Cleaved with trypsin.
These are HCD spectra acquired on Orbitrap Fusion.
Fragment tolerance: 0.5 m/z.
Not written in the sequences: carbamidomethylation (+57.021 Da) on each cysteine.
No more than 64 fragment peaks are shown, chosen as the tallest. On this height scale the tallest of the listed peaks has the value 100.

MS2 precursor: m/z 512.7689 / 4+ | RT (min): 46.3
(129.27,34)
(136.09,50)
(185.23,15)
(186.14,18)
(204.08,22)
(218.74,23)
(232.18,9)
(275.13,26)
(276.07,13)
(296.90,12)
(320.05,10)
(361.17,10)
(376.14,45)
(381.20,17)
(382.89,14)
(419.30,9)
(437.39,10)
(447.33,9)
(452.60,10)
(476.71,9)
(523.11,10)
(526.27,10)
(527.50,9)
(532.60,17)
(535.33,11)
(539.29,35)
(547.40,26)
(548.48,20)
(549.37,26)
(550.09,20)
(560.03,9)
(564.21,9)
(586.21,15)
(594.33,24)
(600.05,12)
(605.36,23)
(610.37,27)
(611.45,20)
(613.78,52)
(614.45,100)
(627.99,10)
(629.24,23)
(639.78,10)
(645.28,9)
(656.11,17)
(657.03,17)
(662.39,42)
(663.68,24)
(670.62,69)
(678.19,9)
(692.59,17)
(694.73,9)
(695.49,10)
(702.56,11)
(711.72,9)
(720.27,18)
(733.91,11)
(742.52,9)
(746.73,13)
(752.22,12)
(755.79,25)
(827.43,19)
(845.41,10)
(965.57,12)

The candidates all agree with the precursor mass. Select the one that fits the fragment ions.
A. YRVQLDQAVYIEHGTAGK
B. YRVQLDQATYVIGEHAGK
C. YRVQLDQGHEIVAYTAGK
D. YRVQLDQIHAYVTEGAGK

C; YRVQLDQGHEIVAYTAGK.

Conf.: 0.99
Peak identities: 204.08 y2; 275.13 y3; 376.14 y4; 539.29 y5; 610.37 y6; 694.73 y13++; 320.05 b2; 419.30 b3; 547.40 b4; 549.37 b9++; 613.78 b10++; 670.62 b11++; 186.14 y2-H2O; 136.09 imm(Y)